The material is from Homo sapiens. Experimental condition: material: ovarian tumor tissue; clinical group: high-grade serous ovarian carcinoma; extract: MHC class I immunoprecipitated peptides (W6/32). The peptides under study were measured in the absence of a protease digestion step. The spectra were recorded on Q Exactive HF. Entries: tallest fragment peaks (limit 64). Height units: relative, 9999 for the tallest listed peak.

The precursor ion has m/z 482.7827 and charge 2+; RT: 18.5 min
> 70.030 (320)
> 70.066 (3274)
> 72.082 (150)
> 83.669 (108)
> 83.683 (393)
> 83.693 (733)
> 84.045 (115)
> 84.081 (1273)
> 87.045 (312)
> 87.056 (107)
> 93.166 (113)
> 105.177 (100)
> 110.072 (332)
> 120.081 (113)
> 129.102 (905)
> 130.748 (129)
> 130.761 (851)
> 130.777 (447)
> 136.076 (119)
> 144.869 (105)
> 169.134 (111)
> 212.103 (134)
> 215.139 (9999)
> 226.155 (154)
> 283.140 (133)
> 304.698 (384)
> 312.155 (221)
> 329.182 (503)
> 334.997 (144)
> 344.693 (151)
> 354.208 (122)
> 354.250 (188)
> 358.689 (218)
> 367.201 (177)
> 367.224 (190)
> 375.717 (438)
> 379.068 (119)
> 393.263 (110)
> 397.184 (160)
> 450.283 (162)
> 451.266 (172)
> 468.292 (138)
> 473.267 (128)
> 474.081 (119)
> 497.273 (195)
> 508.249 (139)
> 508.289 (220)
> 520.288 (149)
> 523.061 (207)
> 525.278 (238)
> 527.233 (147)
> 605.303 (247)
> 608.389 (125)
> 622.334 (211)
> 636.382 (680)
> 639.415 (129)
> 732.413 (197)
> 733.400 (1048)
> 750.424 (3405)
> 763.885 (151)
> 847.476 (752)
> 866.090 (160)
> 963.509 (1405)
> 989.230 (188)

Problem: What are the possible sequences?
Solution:
1. KPKNPANPV | very strong, 99%

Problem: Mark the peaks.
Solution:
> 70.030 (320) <unassigned>
> 70.066 (3274) <immonium P>
> 72.082 (150) <immonium V>
> 83.669 (108) <unassigned>
> 83.683 (393) <unassigned>
> 83.693 (733) <unassigned>
> 84.045 (115) <unassigned>
> 84.081 (1273) <immonium K-NH3>
> 87.045 (312) <unassigned>
> 87.056 (107) <immonium N>
> 93.166 (113) <unassigned>
> 105.177 (100) <unassigned>
> 110.072 (332) <unassigned>
> 120.081 (113) <unassigned>
> 129.102 (905) <unassigned>
> 130.748 (129) <unassigned>
> 130.761 (851) <unassigned>
> 130.777 (447) <unassigned>
> 136.076 (119) <unassigned>
> 144.869 (105) <unassigned>
> 169.134 (111) <unassigned>
> 212.103 (134) <int NP>
> 215.139 (9999) <y2>
> 226.155 (154) <b2>
> 283.140 (133) <int NPA>
> 304.698 (384) <unassigned>
> 312.155 (221) <y3-NH3>
> 329.182 (503) <y3>
> 334.997 (144) <unassigned>
> 344.693 (151) <unassigned>
> 354.208 (122) <unassigned>
> 354.250 (188) <b3>
> 358.689 (218) <unassigned>
> 367.201 (177) <b7-NH3^2>
> 367.224 (190) <unassigned>
> 375.717 (438) <b7^2>
> 379.068 (119) <unassigned>
> 393.263 (110) <unassigned>
> 397.184 (160) <int NPAN>
> 450.283 (162) <b4-H2O>
> 451.266 (172) <b4-NH3>
> 468.292 (138) <b4>
> 473.267 (128) <unassigned>
> 474.081 (119) <unassigned>
> 497.273 (195) <y5>
> 508.249 (139) <unassigned>
> 508.289 (220) <int PKNPA>
> 520.288 (149) <unassigned>
> 523.061 (207) <unassigned>
> 525.278 (238) <unassigned>
> 527.233 (147) <unassigned>
> 605.303 (247) <unassigned>
> 608.389 (125) <a6>
> 622.334 (211) <int PKNPAN>
> 636.382 (680) <b6>
> 639.415 (129) <unassigned>
> 732.413 (197) <b7-H2O>
> 733.400 (1048) <b7-NH3>
> 750.424 (3405) <b7>
> 763.885 (151) <unassigned>
> 847.476 (752) <b8>
> 866.090 (160) <unassigned>
> 963.509 (1405) <unassigned>
> 989.230 (188) <unassigned>